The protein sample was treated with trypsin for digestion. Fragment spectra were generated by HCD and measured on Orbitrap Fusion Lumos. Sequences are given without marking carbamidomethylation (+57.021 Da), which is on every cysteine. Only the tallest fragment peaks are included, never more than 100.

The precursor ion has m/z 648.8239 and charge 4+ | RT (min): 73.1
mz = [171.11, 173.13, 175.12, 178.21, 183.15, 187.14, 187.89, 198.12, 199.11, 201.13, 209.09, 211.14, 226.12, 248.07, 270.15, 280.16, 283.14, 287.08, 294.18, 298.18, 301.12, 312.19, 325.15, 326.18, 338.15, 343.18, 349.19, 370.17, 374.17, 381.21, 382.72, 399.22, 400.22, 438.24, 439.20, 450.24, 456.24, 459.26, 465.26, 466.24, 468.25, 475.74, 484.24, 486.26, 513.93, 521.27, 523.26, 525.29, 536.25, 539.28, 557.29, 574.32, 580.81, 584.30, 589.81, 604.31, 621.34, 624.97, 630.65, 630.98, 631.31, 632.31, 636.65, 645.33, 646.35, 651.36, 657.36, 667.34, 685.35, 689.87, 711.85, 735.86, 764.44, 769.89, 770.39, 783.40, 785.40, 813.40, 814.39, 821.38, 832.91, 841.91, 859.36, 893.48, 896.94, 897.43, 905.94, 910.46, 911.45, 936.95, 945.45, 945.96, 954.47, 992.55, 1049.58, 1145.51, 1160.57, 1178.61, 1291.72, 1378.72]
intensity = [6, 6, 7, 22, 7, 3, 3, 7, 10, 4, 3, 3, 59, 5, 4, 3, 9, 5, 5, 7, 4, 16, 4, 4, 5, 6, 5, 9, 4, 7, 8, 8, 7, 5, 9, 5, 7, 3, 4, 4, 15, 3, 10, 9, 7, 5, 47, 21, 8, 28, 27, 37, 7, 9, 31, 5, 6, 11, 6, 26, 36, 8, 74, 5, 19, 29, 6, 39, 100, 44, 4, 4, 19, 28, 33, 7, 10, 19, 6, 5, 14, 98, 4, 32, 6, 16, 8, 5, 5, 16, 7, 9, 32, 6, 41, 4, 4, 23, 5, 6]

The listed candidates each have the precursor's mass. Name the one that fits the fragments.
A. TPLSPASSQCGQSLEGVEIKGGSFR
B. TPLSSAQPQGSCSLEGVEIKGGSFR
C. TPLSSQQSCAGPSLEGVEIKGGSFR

It is B, TPLSSAQPQGSCSLEGVEIKGGSFR.

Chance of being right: 0.98
Assignments:
mz,ion
171.11,a2+
173.13,int LS-CO
175.12,y1+
183.15,int PL-CO
198.12,int QP-CO
199.11,b2+
201.13,int LS
211.14,int PL
226.12,int QP
248.07,int SC
283.14,int PQG
294.18,b3-H2O+
298.18,int PLS
312.19,b3+
326.18,y6++
370.17,int PQGS
374.17,int SSAQ
381.21,b4-H2O+
382.72,y7++
399.22,b4+
438.24,y8-H2O++
456.24,int PLSSA
466.24,y4+
468.25,b5-H2O+
486.26,b5+
523.26,y5+
525.29,y10++
539.28,b6-H2O+
557.29,b6+
580.81,y11-H2O++
584.30,int PLSSAQ
589.81,y11++
636.65,y18+++
646.35,y12++
651.36,y6+
657.36,a7+
667.34,b7-H2O+
685.35,b7+
689.87,y13++
764.44,y7+
769.89,y14++
770.39,y14++ 13C
813.40,y15++
832.91,y16-H2O++
841.91,y16++
893.48,y8+
896.94,y17-H2O++
897.43,y17-NH3++
905.94,y17++
910.46,b9+
945.96,y18-NH3++
954.47,y18++
992.55,y9+
1049.58,y10+
1178.61,y11+